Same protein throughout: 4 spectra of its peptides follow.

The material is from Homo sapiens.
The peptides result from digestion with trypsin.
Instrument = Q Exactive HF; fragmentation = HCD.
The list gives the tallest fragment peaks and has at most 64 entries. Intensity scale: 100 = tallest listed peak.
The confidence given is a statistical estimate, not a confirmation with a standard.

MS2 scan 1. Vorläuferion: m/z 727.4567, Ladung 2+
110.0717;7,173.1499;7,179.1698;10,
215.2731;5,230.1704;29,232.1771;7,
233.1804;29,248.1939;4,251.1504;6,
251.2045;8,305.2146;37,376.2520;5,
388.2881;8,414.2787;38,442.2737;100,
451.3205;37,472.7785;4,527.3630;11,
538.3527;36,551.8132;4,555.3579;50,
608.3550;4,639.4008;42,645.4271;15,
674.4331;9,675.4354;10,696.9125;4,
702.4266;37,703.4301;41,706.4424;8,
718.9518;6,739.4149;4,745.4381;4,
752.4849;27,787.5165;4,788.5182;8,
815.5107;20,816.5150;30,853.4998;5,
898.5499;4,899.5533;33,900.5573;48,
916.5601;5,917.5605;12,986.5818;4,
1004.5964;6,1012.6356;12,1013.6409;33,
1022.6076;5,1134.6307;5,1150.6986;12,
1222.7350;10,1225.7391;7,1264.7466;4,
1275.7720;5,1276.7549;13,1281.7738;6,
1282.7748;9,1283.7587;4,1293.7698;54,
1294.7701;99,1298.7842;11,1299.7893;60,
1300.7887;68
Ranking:
1. [TMTpro]-HLFLTSK[TMTpro] - 99%
Assignments:
  110.0717 H immonium
  305.2146 intact tag
  414.2787 a(1)
  442.2737 b(1)
  451.3205 y(1)
  527.3630 a(2)
  538.3527 y(2)
  555.3579 b(2)
  639.4008 y(3)
  674.4331 a(3)
  702.4266 b(3)
  752.4849 y(4)
  787.5165 a(4)
  815.5107 b(4)
  898.5499 b(5)-H2O
  899.5533 y(5)
  916.5601 b(5)
  1012.6356 y(6)

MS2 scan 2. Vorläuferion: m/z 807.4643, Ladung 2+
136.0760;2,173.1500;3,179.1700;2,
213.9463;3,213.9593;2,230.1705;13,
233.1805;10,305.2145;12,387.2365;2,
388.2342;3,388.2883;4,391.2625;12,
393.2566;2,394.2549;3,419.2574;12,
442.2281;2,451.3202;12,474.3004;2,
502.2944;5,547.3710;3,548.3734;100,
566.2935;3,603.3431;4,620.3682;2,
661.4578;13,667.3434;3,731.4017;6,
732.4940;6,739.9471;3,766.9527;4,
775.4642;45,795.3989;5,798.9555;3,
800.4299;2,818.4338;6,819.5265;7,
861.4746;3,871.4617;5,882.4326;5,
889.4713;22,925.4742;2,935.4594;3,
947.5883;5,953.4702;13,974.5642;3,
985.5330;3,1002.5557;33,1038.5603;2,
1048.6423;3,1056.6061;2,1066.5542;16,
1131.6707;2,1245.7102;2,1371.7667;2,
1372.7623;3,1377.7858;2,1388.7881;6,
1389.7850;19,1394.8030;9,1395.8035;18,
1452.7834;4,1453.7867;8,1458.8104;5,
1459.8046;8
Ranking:
1. [TMTpro]-NM[Oxidation]TQSALPK[TMTpro] - 99%
Assignments:
  305.2145 intact tag
  391.2625 a(1)
  419.2574 b(1)
  451.3202 y(1)
  474.3004 y(6)^2
  502.2944 b(2)-CH4SO
  548.3734 y(2)
  566.2935 b(2)
  603.3431 b(3)-CH4SO
  661.4578 y(3)
  667.3434 b(3)
  731.4017 b(4)-CH4SO
  732.4940 y(4)
  775.4642 prec-CH4SO^2
  795.3989 b(4)
  798.9555 prec-NH3^2
  818.4338 b(5)-CH4SO
  819.5265 y(5)
  882.4326 b(5)
  889.4713 b(6)-CH4SO
  925.4742 a(6)
  935.4594 b(6)-H2O
  947.5883 y(6)
  953.4702 b(6)
  1002.5557 b(7)-CH4SO
  1038.5603 a(7)
  1048.6423 y(7)
  1066.5542 b(7)
  1131.6707 y(8)-CH4SO

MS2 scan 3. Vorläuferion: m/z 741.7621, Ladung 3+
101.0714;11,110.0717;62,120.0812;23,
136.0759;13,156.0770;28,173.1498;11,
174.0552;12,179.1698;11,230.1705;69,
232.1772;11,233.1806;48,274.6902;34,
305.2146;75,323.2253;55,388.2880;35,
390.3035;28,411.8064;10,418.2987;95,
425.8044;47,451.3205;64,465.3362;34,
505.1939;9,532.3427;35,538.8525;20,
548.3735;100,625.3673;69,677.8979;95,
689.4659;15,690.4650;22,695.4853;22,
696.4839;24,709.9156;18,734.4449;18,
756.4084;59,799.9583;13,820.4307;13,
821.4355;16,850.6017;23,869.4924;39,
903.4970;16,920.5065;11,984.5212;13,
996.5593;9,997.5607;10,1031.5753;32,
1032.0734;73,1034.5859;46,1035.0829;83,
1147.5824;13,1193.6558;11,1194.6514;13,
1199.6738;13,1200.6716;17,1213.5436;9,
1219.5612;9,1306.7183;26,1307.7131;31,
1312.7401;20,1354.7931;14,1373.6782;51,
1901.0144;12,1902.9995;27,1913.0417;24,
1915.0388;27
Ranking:
1. [TMTpro]-LK[TMTpro]PEYDIMC[Propionamide]K[TMTpro] - 90%
Assignments:
  136.0759 Y immonium
  305.2146 intact tag
  390.3035 a(1)
  418.2987 b(1)
  425.8044 b(2)^2
  451.3205 y(1)
  505.1939 int(PEYD)
  538.8525 b(4)^2
  625.3673 y(2)
  677.8979 b(6)^2
  734.4449 b(7)^2
  756.4084 y(3)
  799.9583 b(8)^2
  850.6017 b(2)
  869.4924 y(4)
  903.4970 y(9)^2
  984.5212 y(5)
  1147.5824 y(6)
  1354.7931 b(6)
  1373.6782 y(8)

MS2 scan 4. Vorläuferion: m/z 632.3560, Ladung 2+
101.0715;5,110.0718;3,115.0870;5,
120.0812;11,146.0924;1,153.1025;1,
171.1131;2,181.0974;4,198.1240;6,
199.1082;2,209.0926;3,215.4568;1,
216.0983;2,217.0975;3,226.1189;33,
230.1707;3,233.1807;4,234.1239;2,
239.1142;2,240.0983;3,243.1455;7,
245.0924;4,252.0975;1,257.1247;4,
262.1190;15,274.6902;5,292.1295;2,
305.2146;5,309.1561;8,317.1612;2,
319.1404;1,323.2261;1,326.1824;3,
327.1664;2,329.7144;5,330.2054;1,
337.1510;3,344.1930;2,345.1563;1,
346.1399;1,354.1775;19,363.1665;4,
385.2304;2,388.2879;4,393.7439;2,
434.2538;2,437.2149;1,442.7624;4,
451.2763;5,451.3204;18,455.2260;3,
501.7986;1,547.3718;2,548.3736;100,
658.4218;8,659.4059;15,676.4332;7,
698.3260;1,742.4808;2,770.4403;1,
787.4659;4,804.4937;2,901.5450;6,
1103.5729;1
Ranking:
1. FNTPQQPK[TMTpro] - 99%
Assignments:
  101.0715 Q immonium
  120.0812 F immonium
  171.1131 int(TP-CO)
  181.0974 int(TP-H2O)
  198.1240 int(PQ-CO)
  199.1082 int(TP)
  216.0983 int(NT)
  226.1189 int(PQ)
  234.1239 a(2)
  245.0924 b(2)-NH3
  257.1247 int(QQ)
  262.1190 b(2)
  305.2146 intact tag
  309.1561 int(TPQ-H2O)
  327.1664 int(TPQ)
  345.1563 b(3)-H2O
  346.1399 b(3)-NH3
  354.1775 int(PQQ)
  363.1665 b(3)
  442.7624 y(5)-NH3^2
  451.2763 y(5)^2
  451.3204 y(1)
  455.2260 int(TPQQ)
  501.7986 y(6)^2
  548.3736 y(2)
  658.4218 y(3)-H2O
  659.4059 y(3)-NH3
  676.4332 y(3)
  698.3260 b(6)-H2O
  787.4659 y(4)-NH3
  804.4937 y(4)
  901.5450 y(5)

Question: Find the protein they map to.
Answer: Obg-like ATPase 1 (OLA1, Q9NTK5).

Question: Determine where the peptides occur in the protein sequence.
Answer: LKPEYDIMCK (179-188), HLFLTSK (217-223), NMTQSALPK (286-294), FNTPQQPK (387-394).

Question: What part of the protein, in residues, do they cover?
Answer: Covered: 34 of 396 residues = 9%.